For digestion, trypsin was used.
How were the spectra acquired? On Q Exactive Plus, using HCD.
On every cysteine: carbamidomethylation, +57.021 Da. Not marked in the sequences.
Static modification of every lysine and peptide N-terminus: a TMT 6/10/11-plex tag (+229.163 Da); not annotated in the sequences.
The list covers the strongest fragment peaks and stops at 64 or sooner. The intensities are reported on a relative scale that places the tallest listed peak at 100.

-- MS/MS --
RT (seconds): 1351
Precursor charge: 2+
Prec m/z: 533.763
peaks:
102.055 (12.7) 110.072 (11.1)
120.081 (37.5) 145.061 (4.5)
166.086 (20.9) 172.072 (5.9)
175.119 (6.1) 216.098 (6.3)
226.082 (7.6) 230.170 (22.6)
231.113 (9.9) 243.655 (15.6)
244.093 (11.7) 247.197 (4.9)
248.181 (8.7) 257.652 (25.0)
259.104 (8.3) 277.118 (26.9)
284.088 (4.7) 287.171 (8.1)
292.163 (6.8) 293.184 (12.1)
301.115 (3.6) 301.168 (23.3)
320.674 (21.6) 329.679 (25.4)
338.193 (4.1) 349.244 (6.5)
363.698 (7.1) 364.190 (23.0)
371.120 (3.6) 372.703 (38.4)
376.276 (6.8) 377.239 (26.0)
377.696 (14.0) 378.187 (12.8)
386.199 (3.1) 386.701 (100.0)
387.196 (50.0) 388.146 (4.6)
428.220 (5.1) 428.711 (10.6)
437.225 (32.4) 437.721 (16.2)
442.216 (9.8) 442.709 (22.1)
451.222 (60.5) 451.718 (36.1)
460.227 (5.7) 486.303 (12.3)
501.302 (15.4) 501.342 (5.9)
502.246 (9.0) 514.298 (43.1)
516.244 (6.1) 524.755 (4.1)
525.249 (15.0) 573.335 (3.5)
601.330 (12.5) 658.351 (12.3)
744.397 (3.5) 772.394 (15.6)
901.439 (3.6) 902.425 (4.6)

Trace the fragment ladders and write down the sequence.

The 2+ precursor ion, m/z 533.763, has neutral mass 1065.511 Da.

b ions in order from the N-terminus, measured from a proton (1.007):
b1 377.239: +376.232 = F with the terminal +229.16
b2 514.298: +137.059 = H
b3 601.330: +87.032 = S
b4 658.351: +57.021 = G
b5 772.394: +114.043 = N
b6 901.439: +129.045 = E
Last b ion to MH+ minus water: 147.07 = F

The match is FHSGNEF (calculated mass 1065.508 Da).

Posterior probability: 95%
Peaks accounted for: {"b5(2+)": 386.701, "b6(2+)": 451.222, "b2": 514.298, "immonium F": 120.081, "y2-H2O": 277.118, "b1": 377.239, "b4(2+)": 329.679, "intact tag": 230.170, "b6-NH3(2+)": 442.709, "b4-H2O(2+)": 320.674, "y1": 166.086, "b5": 772.394, "precursor-NH3(2+)": 525.249, "b5-H2O(2+)": 377.696, "b5-NH3(2+)": 378.187, "immonium E": 102.055, "b3": 601.330, "a2": 486.303, "b4": 658.351, "internal NE": 244.093, "immonium H": 110.072, "b6-H2O(2+)": 442.216, "internal SGN": 259.104, "internal NE-H2O": 226.082, "a1": 349.244, "internal NE-CO": 216.098, "internal GN": 172.072, "internal SGNE": 388.146, "internal SG": 145.061, "precursor-H2O(2+)": 524.755, "internal GNE": 301.115, "b6": 901.439, "a5": 744.397, "a3": 573.335}